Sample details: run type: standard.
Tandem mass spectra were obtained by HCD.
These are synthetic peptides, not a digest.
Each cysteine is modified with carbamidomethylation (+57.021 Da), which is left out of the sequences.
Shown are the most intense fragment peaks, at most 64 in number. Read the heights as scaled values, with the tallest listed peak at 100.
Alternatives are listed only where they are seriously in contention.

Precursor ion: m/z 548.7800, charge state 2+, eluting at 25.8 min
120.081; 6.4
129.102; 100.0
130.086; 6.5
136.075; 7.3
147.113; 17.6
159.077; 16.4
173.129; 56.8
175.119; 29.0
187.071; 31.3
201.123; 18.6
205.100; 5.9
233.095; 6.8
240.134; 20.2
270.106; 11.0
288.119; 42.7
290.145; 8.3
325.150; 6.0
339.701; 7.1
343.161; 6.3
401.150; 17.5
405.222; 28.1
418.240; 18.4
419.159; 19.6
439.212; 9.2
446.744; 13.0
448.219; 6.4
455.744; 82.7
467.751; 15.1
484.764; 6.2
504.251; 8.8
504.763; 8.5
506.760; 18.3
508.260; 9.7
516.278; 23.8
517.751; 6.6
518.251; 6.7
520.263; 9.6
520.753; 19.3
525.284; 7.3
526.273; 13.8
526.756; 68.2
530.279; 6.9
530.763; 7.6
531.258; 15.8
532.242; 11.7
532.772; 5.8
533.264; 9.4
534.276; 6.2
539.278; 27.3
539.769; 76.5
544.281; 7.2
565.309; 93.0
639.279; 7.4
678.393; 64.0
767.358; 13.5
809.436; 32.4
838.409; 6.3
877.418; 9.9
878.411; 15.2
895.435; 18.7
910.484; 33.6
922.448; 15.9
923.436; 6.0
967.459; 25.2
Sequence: GETMIFKDR
Confidence: 90%
Competing matches: none
Calculated mass: 1095.5383 Da
Bond coverage: 8 of 8
Precursor neutral mass: 1095.545 Da
Order not shown by the fragments: none
Explained peaks:
- 175.12: y1
- 290.15: y2
- 418.24: y3
- 565.31: y4
- 678.39: y5
- 339.70: y5²⁺
- 809.44: y6
- 405.22: y6²⁺
- 910.48: y7
- 455.74: y7²⁺
- 520.26: y8²⁺
- 187.07: b2
- 288.12: b3
- 419.16: b4
- 532.24: b5
- 922.45: b8
- 446.74: y7-H2O²⁺
- 270.11: b3-H2O
- 401.15: b4-H2O
- 159.08: a2
- 504.25: a5
- 539.77: prec-H2O²⁺
- 205.10: internal TM-CO
- 233.10: internal TM
- 120.08: F immonium